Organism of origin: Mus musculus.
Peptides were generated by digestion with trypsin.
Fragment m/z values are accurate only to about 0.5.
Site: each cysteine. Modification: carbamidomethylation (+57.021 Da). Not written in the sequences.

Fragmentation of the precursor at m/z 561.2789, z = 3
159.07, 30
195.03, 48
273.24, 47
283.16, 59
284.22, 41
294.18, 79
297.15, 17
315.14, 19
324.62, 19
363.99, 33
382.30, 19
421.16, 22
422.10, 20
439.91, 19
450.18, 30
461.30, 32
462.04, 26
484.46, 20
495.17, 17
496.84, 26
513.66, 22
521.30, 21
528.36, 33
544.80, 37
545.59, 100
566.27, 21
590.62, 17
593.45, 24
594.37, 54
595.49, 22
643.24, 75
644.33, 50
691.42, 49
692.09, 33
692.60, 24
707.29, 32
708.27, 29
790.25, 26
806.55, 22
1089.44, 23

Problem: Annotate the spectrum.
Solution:
  450.18 y4
  521.30 y5
  707.29 y7
  806.55 y8
  544.80 y11++
  363.99 y11+++
  461.30 y14+++
  495.17 b4
  484.46 b14+++
  283.16 b2-H2O
  421.16 b3-NH3
  273.24 a2
  566.27 a5
  594.37 b5 or y12++
  691.42 b6 or y14++
  159.07 immonium W

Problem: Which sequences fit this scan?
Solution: NWHGVPGKVDAAM(+15.99)AGR
How sure: high

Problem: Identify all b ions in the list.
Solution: b4 and b14.

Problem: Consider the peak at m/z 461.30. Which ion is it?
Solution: The peak at m/z 461.30 is y14+++: the last 14 residues (HGVPGKVDAAMAGR), charge 3+.